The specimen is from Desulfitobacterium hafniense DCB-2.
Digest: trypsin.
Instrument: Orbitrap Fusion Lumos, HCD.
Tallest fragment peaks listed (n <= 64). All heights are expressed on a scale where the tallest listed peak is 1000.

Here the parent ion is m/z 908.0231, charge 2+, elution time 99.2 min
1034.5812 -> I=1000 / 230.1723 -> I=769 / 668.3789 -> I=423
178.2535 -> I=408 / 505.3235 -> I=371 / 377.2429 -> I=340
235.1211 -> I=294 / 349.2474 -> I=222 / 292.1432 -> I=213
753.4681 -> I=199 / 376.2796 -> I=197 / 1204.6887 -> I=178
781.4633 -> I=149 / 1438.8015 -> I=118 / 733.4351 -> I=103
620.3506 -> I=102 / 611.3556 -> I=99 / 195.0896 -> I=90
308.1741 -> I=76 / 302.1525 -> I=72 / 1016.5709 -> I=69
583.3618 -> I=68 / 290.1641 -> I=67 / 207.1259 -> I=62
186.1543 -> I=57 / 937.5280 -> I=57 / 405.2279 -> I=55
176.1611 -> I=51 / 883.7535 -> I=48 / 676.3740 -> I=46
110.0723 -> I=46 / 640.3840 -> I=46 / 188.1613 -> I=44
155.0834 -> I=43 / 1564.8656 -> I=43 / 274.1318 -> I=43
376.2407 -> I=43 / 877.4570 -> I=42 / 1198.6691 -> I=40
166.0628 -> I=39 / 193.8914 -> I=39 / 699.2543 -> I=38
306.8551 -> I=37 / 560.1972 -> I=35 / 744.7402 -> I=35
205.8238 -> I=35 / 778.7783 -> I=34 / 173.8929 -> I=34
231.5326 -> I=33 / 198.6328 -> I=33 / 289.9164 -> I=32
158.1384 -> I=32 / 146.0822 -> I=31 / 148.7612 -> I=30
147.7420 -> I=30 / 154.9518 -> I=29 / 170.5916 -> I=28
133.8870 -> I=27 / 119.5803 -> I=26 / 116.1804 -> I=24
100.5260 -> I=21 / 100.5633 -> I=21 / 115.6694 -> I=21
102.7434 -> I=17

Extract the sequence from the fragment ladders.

The neutral mass of the precursor (m/z 908.0231, 2+) is 1814.032 Da.

y series, C-terminal residue first, counted from water plus a proton (19.018):
y1 376.2796: +357.2618 = K(+229.16)
y2 505.3235: +129.0439 = E
y3 620.3506: +115.0271 = D
y4 733.4351: +113.0845 = L/I
y6 937.5280: +204.0929 = a gap that may be F + G (this step gives no order)
y7 1034.5812: +97.0532 = P
y9 1204.6887: +170.1075 = a gap that may be A + V, or G + L/I (this step gives no order)
y11 1438.8015: +234.1128 = a gap that may be A + Y, or F + S, or H + P (this step gives no order)
The gap from the last y ion to the whole peptide (MH+) is 376.24, which corresponds to F with the terminal +229.16

b series read N-terminus first; origin at a proton (1.007):
b1 377.2429: +376.2356 = F with the terminal +229.16
b3 611.3556: +234.1127 = a gap that may be A + Y, or F + S, or H + P (this step gives no order)
b4 668.3789: +57.0233 = G
b5 781.4633: +113.0844 = L/I

The steps fix [+229.1629]-F{234.1127}GLP{204.0929}LDEK[+229.1629], where a mass stands for residues that they leave open. Each L may be isoleucine.

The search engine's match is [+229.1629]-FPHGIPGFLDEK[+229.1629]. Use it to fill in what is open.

The gap of 234.1127 is PH, calculated 234.112.
The gap of 204.0929 is GF, calculated 204.090.
Its calculated mass is 1814.013 Da, and the precursor gives 1814.032.

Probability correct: 0.99
Peaks accounted for: 110.0723 H immonium, 155.0834 int PG, 195.0896 int HG, 207.1259 int PH-CO, 230.1723 cleaved tag, 235.1211 int PH, 292.1432 int PHG, 302.1525 int PGF, 308.1741 int HGI, 349.2474 a1, 376.2796 y1, 377.2429 b1, 405.2279 int PHGI, 505.3235 y2, 583.3618 a3, 611.3556 b3, 620.3506 y3, 640.3840 a4, 668.3789 b4, 733.4351 y4, 753.4681 a5, 781.4633 b5, 937.5280 y6, 1016.5709 y7-H2O, 1034.5812 y7, 1204.6887 y9, 1438.8015 y11